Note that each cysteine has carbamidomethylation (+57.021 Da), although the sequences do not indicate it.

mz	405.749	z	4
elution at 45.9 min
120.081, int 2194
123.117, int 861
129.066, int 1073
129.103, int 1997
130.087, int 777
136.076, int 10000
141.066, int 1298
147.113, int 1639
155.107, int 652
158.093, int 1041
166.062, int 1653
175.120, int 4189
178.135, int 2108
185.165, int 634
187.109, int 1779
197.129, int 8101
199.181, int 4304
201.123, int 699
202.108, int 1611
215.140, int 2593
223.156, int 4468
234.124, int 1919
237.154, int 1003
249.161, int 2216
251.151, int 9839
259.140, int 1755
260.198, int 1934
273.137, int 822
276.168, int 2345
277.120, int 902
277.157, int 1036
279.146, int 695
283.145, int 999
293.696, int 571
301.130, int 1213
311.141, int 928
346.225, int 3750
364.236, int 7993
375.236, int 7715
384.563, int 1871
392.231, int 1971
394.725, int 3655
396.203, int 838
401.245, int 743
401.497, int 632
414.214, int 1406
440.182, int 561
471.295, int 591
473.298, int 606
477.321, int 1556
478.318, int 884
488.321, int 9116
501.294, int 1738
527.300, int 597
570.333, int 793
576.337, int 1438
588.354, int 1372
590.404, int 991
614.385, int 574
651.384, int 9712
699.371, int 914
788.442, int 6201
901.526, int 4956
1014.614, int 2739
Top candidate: ELLLHLIHYLVTR (prob. 0.99)
Modified residues: none
Elemental formula: C77H126N20O18
Backbone bonds with an ion: 9 of 12
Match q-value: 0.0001
Organism: Cavia porcellus
Ions assigned: {"Imm-Y": 136.076, "y1-NH3": 158.093, "y1": 175.120, "internal-VT": 201.123, "a2": 215.140, "internal-LH-CO": 223.156, "internal-YL-CO": 249.161, "internal-LH": 251.151, "y2-NH3": 259.140, "internal-HY-CO": 273.137, "y2": 276.168, "internal-YL": 277.157, "internal-HY": 301.130, "internal-LLH": 364.236, "y3": 375.236, "y9^3": 384.563, "y6^2": 394.725, "precursor-H2O^4": 401.245, "precursor-NH3^4": 401.497, "internal-IHY": 414.214, "y4-NH3": 471.295, "internal-LLLH": 477.321, "y4": 488.321, "internal-HLIH": 501.294, "internal-LIHY": 527.300, "y9^2": 576.337, "b5-H2O": 588.354, "y5": 651.384, "y6": 788.442, "y7": 901.526, "y8": 1014.614}

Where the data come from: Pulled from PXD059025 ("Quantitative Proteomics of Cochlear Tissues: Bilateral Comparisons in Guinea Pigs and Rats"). Organisms in this study: Rattus norvegicus and Cavia porcellus. The sample: run type: fraction series; material: cochlea (whole tissue); health: healthy; extract: SDS-PAGE in-gel trypsin digest; fraction: gel slice 4. The sample was digested using trypsin. Instrument = Q Exactive; fragmentation = HCD.